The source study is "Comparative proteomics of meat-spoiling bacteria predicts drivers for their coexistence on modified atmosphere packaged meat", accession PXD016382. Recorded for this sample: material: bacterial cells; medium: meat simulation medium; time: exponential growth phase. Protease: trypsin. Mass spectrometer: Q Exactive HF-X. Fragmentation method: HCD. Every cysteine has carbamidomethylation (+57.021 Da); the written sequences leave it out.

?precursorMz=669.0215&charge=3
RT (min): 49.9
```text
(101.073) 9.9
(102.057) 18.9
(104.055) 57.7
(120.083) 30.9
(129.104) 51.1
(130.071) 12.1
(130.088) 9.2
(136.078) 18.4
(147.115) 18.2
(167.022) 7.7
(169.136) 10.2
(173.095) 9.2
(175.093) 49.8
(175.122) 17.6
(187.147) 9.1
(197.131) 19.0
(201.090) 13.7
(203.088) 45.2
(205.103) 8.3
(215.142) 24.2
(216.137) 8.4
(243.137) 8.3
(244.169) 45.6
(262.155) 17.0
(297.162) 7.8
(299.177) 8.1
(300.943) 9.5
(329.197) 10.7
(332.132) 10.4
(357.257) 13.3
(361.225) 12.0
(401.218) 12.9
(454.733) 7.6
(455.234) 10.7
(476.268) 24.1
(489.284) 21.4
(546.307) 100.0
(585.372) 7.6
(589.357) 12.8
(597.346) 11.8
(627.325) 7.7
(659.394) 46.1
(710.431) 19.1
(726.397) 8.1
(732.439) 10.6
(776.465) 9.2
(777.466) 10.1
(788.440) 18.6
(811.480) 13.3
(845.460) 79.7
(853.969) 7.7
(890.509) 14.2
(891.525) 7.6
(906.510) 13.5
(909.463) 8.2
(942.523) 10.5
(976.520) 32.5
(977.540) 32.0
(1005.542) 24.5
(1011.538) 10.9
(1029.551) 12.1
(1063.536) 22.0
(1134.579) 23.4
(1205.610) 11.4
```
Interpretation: SKGQPVITMSMGELGQVSR
Assignment confidence: 0.99
Modifications: none
Error: +14.7 ppm
Share of listed intensity explained: 42%
Backbone bonds with an ion: 15 of 18
Species: Brochothrix thermosphacta
Peak assignments: 101.073 -> Imm-Q, 102.057 -> Imm-E, 104.055 -> Imm-M, 175.122 -> y1, 216.137 -> b2, 262.155 -> y2, 299.177 -> b6++, 361.225 -> y3, 401.218 -> b4, 489.284 -> y4, 546.307 -> y5, 597.346 -> b6, 659.394 -> y6, 710.431 -> b7, 788.440 -> y7, 811.480 -> b8, 845.460 -> y8, 942.523 -> b9, 1011.538 -> b10-H2O, 1029.551 -> b10, 1063.536 -> y10